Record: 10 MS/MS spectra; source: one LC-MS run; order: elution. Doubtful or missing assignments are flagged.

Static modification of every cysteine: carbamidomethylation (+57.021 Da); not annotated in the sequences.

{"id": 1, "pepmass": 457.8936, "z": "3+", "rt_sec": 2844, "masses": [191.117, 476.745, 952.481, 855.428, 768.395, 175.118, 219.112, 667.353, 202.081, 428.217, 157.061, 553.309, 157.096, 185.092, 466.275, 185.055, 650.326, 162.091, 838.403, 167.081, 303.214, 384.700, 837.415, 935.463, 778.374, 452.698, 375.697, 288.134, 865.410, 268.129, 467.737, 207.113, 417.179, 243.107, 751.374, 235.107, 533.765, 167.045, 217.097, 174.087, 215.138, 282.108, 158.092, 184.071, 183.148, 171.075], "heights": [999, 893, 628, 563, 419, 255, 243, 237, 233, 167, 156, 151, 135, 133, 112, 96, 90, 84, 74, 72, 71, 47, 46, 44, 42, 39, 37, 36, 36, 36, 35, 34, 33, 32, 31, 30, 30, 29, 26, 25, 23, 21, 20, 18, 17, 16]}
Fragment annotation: 175.118 (y1+ +R), 303.214 (y2+ +K), 466.275 (y3+ +Y), 553.309 (y4+ +S), 667.353 (y5+ +N), 768.395 (y6+ +T), 384.700 (y6++), 855.428 (y7+ +S), 428.217 (y7++), 952.481 (y8+ +P), 476.745 (y8++), 533.765 (y9++ +N), 219.112 (b2+ +AF), 158.092 (y1-NH3+), 650.326 (y5-NH3+), 751.374 (y6-NH3+), 375.697 (y6-H2O++), 837.415 (y7-H2O+), 838.403 (y7-NH3+), 935.463 (y8-NH3+), 467.737 (y8-H2O++), 288.134 (b3-H2O+), 191.117 (a2+), 157.096 (internal PS-CO), 167.081 (internal PS-H2O), 174.087 (internal SN-CO), 184.071 (internal SN-H2O), 185.092 (internal PS), 202.081 (internal SN), 207.113 (internal FS-CO), 217.097 (internal FS-H2O), 235.107 (internal FS)
Best hit: AFSNPSTNSYKR
Confidence in the match: 0.99
Lower-ranked matches: -
Mass error: +0.8 ppm; Cleavage: one end was not made by the enzyme

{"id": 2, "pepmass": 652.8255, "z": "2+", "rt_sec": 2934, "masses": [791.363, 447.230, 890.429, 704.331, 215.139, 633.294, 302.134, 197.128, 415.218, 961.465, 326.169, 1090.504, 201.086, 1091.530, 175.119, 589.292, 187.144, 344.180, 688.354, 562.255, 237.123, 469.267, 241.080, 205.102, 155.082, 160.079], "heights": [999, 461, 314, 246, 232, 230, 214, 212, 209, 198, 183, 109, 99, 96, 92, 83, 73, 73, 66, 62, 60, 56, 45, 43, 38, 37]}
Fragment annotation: 175.119 (y1+ +R), 447.230 (y4+ +SQG), 562.255 (y5+ +D), 633.294 (y6+ +A), 704.331 (y7+ +A), 791.363 (y8+ +S), 890.429 (y9+ +V), 961.465 (y10+ +A), 1090.504 (y11+ +E), 215.139 (b2+ +LT), 344.180 (b3+ +E), 415.218 (b4+ +A), 197.128 (b2-H2O+), 326.169 (b3-H2O+), 187.144 (a2+), 201.086 (internal EA), 302.134 (internal TEA)
Best hit: LTEAVSAADSQGR
Confidence in the match: 0.99
Lower-ranked matches: -
Mass error: -0.3 ppm; Cleavage: one end was not made by the enzyme

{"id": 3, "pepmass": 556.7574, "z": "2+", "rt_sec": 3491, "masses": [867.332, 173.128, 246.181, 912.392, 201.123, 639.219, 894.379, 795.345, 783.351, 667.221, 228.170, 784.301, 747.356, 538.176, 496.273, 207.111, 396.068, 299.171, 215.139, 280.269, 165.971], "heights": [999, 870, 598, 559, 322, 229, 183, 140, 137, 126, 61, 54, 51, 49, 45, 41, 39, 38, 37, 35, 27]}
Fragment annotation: 246.181 (y2+ +VK), 496.273 (y4+ +ID(na)), 783.351 (y7+ +GDD), 912.392 (y8+ +E), 201.123 (b2+ +TV), 867.332 (b8+), 228.170 (y2-H2O+), 894.379 (y8-H2O+), 173.128 (a2+)
Best hit: TVEGDDIDVK and a sodium ion in place of a proton (+21.982 Da), position not fixed by the fragments
Confidence in the match: 0.40
Lower-ranked matches: anything else (0.60)

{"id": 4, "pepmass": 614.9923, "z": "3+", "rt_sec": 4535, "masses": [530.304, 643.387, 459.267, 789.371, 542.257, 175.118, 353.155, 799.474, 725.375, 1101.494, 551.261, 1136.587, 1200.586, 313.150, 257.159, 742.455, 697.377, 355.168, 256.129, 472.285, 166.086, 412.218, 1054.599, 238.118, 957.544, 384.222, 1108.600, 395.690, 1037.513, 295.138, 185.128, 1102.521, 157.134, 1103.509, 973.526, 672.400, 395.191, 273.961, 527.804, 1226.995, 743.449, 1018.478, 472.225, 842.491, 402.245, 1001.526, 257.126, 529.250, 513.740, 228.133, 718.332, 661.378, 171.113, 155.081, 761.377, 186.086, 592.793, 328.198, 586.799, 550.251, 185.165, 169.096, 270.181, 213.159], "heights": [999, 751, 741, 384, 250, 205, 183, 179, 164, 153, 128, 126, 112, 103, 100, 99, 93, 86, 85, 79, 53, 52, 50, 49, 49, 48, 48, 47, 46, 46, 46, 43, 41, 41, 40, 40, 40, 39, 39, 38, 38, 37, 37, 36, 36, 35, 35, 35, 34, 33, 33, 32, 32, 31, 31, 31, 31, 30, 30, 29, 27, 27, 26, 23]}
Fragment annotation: 175.118 (y1+ +R), 402.245 (y4+ +GAV), 459.267 (y5+ +G), 530.304 (y6+ +A), 643.387 (y7+ +I), 742.455 (y8+ +V), 799.474 (y9+ +G), 957.544 (y11+ +GT), 1054.599 (y12+ +P), 527.804 (y12++), 550.251 (b4+), 718.332 (b6+ +PA), 789.371 (b7+ +A), 395.191 (b7++), 472.225 (b9++ +PG), 551.261 (b11++ +TG), 1200.586 (b12+ +V), 257.159 (y2-NH3+), 328.198 (y3-NH3+), 1108.600 (y13-NH3+), 513.740 (b10-H2O++), 542.257 (b11-H2O++), 761.377 (a7+), 155.081 (internal PG), 157.134 (internal IA-CO), 169.096 (internal PA), 171.113 (internal AV), 185.128 (internal IA), 185.165 (internal VI-CO), 186.086 (internal AGG), 213.159 (internal VI), 228.133 (internal GAV), 238.118 (internal PGT-H2O), 256.129 (internal PGT), 257.126 (internal AGGA), 270.181 (internal GVI), 313.150 (internal PGTG), 412.218 (internal PGTGV)
Best hit: VMM(diox)RPAAPGTGVIAGGAVR
Confidence in the match: 0.50
Lower-ranked matches: VM(diox)MRPAAPGTGVIAGGAVR (0.40); anything else (0.10)

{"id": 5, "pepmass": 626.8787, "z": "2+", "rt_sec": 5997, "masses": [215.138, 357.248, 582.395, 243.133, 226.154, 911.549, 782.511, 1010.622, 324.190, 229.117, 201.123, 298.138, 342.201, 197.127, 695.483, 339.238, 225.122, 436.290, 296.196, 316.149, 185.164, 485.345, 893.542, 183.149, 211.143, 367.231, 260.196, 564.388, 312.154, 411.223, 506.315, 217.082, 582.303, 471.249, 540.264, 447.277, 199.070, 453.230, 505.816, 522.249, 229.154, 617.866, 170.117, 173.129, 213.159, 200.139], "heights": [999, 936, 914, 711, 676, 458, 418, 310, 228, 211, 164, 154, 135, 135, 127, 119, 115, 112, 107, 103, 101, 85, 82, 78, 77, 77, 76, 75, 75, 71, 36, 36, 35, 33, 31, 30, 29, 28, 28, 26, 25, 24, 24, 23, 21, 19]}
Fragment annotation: -
Best hit: no reliable match

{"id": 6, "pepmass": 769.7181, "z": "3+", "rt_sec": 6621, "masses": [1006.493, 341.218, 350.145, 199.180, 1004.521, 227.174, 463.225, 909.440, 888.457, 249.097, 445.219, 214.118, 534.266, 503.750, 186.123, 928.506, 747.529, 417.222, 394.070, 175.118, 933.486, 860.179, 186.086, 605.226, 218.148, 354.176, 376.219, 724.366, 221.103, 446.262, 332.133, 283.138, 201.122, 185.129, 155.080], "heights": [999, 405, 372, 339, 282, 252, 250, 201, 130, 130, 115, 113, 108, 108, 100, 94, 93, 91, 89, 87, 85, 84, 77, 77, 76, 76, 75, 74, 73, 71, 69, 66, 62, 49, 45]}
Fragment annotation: 218.148 (y2+ +AK), 376.219 (y4+ +SA), 724.366 (y7+ +ANY), 909.440 (y9+ +GQ), 1006.493 (y10+ +P), 503.750 (y10++), 227.174 (b2+ +II), 341.218 (b3+ +N), 201.122 (y2-NH3+), 199.180 (a2+), 155.080 (internal PG), 185.129 (internal IA), 186.086 (internal GQ), 283.138 (internal PGQ), 354.176 (internal PGQA)
Best hit: IINIASVTGQMGN(deam)PGQANYSAAK at M+1
Confidence in the match: 0.60
Lower-ranked matches: IINIASVTGQ(deam)MGNPGQANYSAAK at M+1 (0.25); anything else (0.15)

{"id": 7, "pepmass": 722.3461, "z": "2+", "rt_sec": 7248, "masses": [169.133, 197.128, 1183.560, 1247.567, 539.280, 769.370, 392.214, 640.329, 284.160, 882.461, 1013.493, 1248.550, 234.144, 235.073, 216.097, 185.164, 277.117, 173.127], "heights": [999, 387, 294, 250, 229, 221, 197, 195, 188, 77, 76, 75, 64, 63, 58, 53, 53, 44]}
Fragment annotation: 234.144 (y2+ +SK), 392.214 (y4+ +GT), 539.280 (y5+ +F), 640.329 (y6+ +T), 769.370 (y7+ +E), 882.461 (y8+ +I), 1013.493 (y9+ +M), 1247.567 (y11+ +SM(ox)), 197.128 (b2+ +PV), 284.160 (b3+ +S), 1183.560 (y11-CH4SO+), 169.133 (a2+), 235.073 (internal SM(ox))
Best hit: PVSM(ox)MIETFGTSK
Confidence in the match: 0.85
Lower-ranked matches: PVSMM(ox)IETFGTSK (0.10)
Mass error: -0.6 ppm

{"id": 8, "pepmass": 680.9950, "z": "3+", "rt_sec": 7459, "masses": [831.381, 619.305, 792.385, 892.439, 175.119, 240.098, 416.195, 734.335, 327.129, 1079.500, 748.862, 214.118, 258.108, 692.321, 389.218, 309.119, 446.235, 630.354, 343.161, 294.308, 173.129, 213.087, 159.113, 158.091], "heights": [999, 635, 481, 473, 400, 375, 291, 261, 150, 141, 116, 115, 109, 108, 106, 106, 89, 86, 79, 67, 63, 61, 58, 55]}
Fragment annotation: -
Best hit: not identified

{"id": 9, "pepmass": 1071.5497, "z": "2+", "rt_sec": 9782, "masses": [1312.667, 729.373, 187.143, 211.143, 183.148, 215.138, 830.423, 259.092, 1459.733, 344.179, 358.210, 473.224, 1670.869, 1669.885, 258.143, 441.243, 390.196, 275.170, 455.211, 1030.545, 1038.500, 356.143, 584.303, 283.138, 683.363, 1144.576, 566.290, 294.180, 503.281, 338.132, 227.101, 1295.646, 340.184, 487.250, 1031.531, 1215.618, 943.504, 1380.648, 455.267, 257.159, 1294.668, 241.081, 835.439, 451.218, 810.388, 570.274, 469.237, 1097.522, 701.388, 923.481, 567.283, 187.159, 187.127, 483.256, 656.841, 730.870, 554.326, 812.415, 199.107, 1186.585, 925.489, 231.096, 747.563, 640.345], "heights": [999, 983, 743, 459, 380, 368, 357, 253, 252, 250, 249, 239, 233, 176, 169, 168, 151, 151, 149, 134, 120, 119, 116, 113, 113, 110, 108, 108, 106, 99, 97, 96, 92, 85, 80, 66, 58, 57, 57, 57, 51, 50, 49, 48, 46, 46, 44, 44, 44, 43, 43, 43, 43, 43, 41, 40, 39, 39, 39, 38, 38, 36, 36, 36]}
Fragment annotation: -
Best hit: unassigned

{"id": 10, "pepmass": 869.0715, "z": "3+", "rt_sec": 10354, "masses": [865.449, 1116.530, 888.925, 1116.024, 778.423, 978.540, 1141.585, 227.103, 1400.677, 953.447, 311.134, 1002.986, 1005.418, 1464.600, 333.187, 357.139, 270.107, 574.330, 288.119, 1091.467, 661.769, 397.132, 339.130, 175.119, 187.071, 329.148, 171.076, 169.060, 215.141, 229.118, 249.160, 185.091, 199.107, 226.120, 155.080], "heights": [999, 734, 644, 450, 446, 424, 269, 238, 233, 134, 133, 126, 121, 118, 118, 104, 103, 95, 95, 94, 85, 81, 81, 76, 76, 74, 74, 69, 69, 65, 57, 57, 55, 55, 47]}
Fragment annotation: 175.119 (y1+ +R), 333.187 (y3+ +GT), 574.330 (y5+ +IQ), 778.423 (y7+ +GF), 865.449 (y8+ +S), 978.540 (y9+ +L), 1141.585 (y10+ +Y), 1400.677 (y13+ +SGD), 953.447 (y18++), 1002.986 (y19++ +V), 1116.024 (y21++ +PE), 187.071 (b2+ +EG), 288.119 (b3+ +T), 1005.418 (b10+), 1464.600 (b15+), 169.060 (b2-H2O+), 270.107 (b3-H2O+), 357.139 (b4-H2O+), 155.080 (internal PG), 185.091 (internal SP), 199.107 (internal PE-CO), 227.103 (internal PE), 229.118 (internal EV), 1116.530 (y21++ isotope)
Best hit: EGTSPEVEPGVTSGDYLSGFIQGTR, carrying a sodium ion in place of a proton (+21.982 Da) at an undetermined site
Confidence in the match: 0.90
Lower-ranked matches: -

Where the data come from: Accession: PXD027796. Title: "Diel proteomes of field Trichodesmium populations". Field populations of the nitrogen-fixing cyanobacterium Trichodesmium were sampled over a diel cycle in the subtropical Atlantic to follow day-night oscillations of the proteome. Colonies were collected in biological triplicate at several time points, and the study asks how photosynthesis and nitrogen fixation can occur together during the day. Conditions of this sample: organism: Trichodesmium; material: colonies of mixed morphology; setting: open ocean surface, subtropical Atlantic; extract: SDS protein extract, tryptic digest. Proteolysis was carried out with trypsin. Spectrometer: Q Exactive HF.